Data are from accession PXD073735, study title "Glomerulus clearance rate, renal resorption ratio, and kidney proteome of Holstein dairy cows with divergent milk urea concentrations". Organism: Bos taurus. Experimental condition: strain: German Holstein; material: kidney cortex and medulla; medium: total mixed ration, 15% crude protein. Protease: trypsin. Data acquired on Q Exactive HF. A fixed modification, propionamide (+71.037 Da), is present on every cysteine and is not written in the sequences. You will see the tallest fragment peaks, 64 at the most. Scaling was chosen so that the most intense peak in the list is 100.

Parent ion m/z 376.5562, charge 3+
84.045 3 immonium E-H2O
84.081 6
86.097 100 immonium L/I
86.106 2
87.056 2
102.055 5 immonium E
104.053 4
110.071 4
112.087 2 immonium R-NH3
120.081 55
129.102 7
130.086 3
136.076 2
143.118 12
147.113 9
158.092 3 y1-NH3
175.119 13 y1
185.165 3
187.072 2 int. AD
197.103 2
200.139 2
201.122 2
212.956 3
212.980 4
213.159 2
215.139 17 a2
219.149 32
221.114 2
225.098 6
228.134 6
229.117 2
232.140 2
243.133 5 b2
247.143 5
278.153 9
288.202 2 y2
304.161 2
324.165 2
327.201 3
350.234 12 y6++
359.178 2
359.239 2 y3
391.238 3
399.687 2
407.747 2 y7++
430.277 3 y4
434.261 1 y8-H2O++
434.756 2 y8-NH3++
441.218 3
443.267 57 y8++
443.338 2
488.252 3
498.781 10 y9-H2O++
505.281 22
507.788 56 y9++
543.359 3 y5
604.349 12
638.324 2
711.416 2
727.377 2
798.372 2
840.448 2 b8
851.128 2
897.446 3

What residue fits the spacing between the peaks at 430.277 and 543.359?
With a residue mass of 113.084, leucine or isoleucine (L/I) matches the gap of 113.082.

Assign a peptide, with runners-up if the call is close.
LEADRLAALR - 99%

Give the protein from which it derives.
Ezrin (EZR, P31976), residues 389 to 398.

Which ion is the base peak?
At m/z 86.097: immonium L/I, corresponding to the immonium ion of leucine or isoleucine.

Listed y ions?
y1, y2, y3, y4, y5, y6, y7, y8 and y9.

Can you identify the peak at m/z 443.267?
It is y8++ at m/z 443.267: the last 8 residues (ADRLAALR), charge 2+.